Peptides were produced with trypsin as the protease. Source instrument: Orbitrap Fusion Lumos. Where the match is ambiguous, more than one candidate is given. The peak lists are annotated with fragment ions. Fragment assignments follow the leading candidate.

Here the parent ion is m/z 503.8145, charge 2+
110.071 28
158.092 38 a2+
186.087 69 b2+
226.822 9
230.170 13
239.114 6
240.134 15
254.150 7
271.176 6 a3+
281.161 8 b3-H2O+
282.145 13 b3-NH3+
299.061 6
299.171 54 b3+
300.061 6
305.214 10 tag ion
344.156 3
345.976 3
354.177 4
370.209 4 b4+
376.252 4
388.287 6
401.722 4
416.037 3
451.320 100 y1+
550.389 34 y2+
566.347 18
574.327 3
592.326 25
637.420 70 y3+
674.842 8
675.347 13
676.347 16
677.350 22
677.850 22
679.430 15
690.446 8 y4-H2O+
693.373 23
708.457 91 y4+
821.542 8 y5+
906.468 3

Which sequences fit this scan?
NAIASVK[+304.2071]
Match probability: 99%

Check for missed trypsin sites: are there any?
Count: 0.

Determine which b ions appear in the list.
b2, b3 and b4.